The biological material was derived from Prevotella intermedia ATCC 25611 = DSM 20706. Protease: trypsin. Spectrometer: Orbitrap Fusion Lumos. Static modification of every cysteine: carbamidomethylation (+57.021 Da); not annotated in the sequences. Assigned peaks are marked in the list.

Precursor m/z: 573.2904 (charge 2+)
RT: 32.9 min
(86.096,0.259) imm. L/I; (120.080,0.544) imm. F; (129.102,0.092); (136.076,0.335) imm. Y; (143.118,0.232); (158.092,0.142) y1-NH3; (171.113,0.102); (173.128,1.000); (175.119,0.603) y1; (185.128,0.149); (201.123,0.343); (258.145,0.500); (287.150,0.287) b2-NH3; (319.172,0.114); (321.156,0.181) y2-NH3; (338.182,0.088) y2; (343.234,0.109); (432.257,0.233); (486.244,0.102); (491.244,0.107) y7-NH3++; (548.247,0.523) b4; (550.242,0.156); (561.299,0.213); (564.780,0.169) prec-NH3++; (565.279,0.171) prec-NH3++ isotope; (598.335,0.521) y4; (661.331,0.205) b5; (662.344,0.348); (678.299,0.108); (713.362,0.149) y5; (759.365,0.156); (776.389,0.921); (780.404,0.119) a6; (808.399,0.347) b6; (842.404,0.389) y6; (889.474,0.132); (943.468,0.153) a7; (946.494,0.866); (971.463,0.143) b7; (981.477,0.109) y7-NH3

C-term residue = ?
R, arginine.

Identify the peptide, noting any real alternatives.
{"FREDLFYR": 0.99}
Probable second peptide in the scan: SLGINTELSGR/2 at m/z 573.81, with 201.123 b2 | 258.145 b3 | 319.172 y3 | 432.257 y4 | 561.299 y5 | 662.344 y6 | 776.389 y7 | 889.474 y8 | 946.494 y9